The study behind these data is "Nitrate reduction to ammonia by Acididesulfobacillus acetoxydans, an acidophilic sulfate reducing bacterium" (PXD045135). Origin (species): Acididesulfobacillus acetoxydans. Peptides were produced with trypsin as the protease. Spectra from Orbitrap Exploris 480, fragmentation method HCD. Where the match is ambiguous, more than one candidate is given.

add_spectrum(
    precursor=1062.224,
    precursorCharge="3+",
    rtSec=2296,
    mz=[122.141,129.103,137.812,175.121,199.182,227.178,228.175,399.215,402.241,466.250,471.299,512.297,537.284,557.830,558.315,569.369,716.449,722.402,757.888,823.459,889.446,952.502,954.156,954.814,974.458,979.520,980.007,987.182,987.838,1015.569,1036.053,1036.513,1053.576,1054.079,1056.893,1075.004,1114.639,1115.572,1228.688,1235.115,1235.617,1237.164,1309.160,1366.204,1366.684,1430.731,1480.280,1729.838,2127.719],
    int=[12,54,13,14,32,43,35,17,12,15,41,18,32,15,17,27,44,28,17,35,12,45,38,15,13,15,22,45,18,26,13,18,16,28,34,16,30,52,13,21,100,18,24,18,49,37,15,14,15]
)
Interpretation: LIVKDFPAMVIIDSEGNNLYETGKAQYR
Match confidence: 0.90
Competing matches: none in contention
Bond coverage: 13 of 27; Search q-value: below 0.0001; From protein: Fumarate hydratase (DEACI_0124, A0A8S0W1L4); Order not shown by the fragments: V3-D5, P7-M9, I11-D13, S14-L19, G23-K24, Q26-Y27
Fragment annotation: {"y_1": 175.121, "a_2": 199.182, "b_2": 227.178, "y_3": 466.250, "int(PAMVI)": 512.297, "y_4": 537.284, "b_10^2": 557.830, "b_5": 569.369, "b_6": 716.449, "y_6": 722.402, "y_7": 823.459, "y_8": 952.502, "b_9": 1015.569, "b_10": 1114.639, "y_9": 1115.572, "y_22^2": 1235.115, "y_15": 1729.838}